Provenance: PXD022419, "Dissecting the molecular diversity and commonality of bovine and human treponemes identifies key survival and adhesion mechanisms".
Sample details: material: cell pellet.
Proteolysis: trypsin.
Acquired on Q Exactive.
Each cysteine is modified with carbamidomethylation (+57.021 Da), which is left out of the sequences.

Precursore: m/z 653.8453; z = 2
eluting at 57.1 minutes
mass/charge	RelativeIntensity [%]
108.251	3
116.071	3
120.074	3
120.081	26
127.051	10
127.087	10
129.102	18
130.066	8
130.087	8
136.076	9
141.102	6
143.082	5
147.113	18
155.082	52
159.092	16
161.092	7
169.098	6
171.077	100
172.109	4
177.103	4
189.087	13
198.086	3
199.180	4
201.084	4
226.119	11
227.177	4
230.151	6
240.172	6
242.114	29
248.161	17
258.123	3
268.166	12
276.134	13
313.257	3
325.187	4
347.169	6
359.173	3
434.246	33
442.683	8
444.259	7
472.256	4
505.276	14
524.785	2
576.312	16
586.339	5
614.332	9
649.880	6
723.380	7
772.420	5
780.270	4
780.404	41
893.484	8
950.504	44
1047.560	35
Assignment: TSAPGLGFAAWTK
ID confidence: almost certain, 99%
Monoisotopic mass: 1305.6717 Da; Precursor mass error: +3.3 ppm; Share of listed intensity explained: 79%; Bonds covered: 10 of 12; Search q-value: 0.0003; Protein match: ABC transporter periplasmic binding protein, thiB subfamily (HMPREF9195_01799, A0AA87TEC6); Location: 175-187
Assignments: 147.113 y1; 248.161 y2; 505.276 y4; 576.312 y5; 723.380 y6; 780.404 y7; 893.484 y8; 950.504 y9; 1047.560 y10; 189.087 b2; 129.102 y1-H2O; 130.087 y1-NH3; 230.151 y2-H2O; 171.077 b2-H2O; 242.114 b3-H2O; 161.092 a2; 127.087 internal-PG-CO; 141.102 internal-AP-CO; 143.082 internal-AA; 155.082 internal-PG; 169.098 internal-AP; 226.119 internal-APG; 258.123 internal-AW; 268.166 internal-PGL; 276.134 internal-GFA; 325.187 internal-PGLG; 347.169 internal-GFAA; 359.173 internal-AWT; 472.256 internal-PGLGF; 120.081 imm F; 159.092 imm W